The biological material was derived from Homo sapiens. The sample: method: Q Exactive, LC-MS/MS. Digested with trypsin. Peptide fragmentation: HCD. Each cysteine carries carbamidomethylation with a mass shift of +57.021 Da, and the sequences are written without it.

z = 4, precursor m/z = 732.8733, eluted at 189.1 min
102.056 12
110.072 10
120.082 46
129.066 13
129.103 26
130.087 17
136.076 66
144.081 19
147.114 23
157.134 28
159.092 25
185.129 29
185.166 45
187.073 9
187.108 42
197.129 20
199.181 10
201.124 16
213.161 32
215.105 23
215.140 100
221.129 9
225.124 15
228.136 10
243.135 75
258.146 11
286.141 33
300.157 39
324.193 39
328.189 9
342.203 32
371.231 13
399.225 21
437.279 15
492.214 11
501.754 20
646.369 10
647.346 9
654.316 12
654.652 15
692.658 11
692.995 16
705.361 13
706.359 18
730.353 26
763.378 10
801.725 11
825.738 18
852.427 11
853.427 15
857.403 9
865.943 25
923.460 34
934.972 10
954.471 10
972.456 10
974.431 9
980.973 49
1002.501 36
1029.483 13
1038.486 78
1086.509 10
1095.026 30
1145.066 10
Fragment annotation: 147.114 -> y1 | 646.369 -> y5 | 1002.501 -> y9 | 501.754 -> y9++ | 865.943 -> y14++ | 923.460 -> y15++ | 980.973 -> y16++ | 654.316 -> y16+++ | 1038.486 -> y17++ | 692.658 -> y17+++ | 1095.026 -> y18++ | 730.353 -> y18+++ | 763.378 -> y19+++ | 801.725 -> y20+++ | 243.135 -> b2 | 342.203 -> b3 | 129.103 -> y1-H2O | 130.087 -> y1-NH3 | 258.146 -> y2-NH3 | 972.456 -> y16-NH3++ | 1029.483 -> y17-H2O++ | 1086.509 -> y18-NH3++ | 225.124 -> b2-H2O | 324.193 -> b3-H2O | 437.279 -> b4-H2O | 102.056 -> a1 | 215.140 -> a2 | 157.134 -> internal-LA-CO | 185.129 -> internal-LA | 185.166 -> internal-IV-CO | 187.073 -> internal-AD | 187.108 -> internal-DV-CO | 213.161 -> internal-IV | 215.105 -> internal-DV | 286.141 -> internal-ADV | 300.157 -> internal-LAD | 328.189 -> internal-DVI | 399.225 -> internal-VLAD | 159.092 -> imm(W) | 654.652 -> y16+++ M+1 | 692.995 -> y17+++ M+1
Sequence: EIVLADVIDN[Deamidated]DSWRLWPSGDRSQQK
Confidence in the match: 99%
Other possibilities: none close
Theoretical neutral mass: 2927.4413 Da; Precursor mass error: +7.8 ppm; Intensity explained: 75%; Backbone bonds with an ion: 12 of 24; Source protein: Bifunctional phosphoribosylaminoimidazole carboxylase/phosphoribosylaminoimidazole succinocarboxamide synthetase (PAICS, P22234); Position in protein: 202-226; Protein's organism: Homo sapiens; Order not shown by the fragments: E1-I2, L4-A5, S12-W16, P17-D20, R21-Q24